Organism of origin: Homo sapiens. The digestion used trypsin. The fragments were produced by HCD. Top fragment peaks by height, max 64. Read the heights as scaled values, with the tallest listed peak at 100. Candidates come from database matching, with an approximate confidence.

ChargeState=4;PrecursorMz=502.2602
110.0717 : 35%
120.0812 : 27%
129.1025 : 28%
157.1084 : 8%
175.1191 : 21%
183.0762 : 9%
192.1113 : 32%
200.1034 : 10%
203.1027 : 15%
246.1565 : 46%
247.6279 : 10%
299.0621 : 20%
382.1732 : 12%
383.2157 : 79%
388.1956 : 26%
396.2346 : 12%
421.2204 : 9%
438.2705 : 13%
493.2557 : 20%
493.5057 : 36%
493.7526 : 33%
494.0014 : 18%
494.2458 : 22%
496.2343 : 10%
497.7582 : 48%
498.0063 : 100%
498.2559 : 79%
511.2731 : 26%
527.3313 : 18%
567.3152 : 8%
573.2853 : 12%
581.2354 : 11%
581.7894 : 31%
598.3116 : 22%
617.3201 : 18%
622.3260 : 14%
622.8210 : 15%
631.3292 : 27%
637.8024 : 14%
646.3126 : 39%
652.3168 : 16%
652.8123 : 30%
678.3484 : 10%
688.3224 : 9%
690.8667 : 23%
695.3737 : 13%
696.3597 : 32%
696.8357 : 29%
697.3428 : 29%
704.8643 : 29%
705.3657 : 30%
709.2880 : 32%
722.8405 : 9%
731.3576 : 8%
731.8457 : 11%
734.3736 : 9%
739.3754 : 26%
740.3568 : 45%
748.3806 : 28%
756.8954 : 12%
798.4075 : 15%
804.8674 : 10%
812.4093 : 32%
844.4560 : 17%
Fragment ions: 110.0717 imm H, 120.0812 imm F, 157.1084 y1-H2O, 175.1191 y1, 192.1113 y3++, 246.1565 y2, 247.6279 y4-NH3++, 383.2157 y3, 388.1956 y10+++, 421.2204 b11+++, 494.2458 y4-NH3, 497.7582 prec-H2O++++, 498.0063 prec-NH3++++, 498.2559 prec-NH3++++ isotope, 511.2731 y4, 527.3313 b4, 581.7894 y10++, 598.3116 y5, 622.3260 b11-H2O++, 622.8210 b11-NH3++, 631.3292 b11++, 637.8024 y11-NH3++, 646.3126 y11++, 688.3224 y12-NH3++, 696.8357 y12++, 697.3428 y12++ isotope, 704.8643 b12++, 705.3657 b12++ isotope, 731.8457 y13-NH3++, 739.3754 b13-H2O++, 740.3568 y13++, 748.3806 b13++, 804.8674 y14++, 812.4093 b14++, 844.4560 b7
First choice: RKLESTESRSSFSQHAR
Conf.: 99%
Lower-ranked matches: n/a
Monoisotopic mass: 2005.0089 Da | Share of listed intensity explained: 68% | Backbone bonds with an ion: 11 of 16 | Source protein: Prelamin-A/C (LMNA, P02545) | Protein positions: 419-435 | Organism: Homo sapiens | Precursor neutral mass: 2005.012 Da | Order not fixed by the main ion series: R1-L3, S8-S11
Likely also present: AQHEDQVEQYKK, charge 3, m/z 501.58; its peaks: 200.1034 b2, 438.2705 y3, 581.2354 b5, 695.3737 y5, 709.2880 b6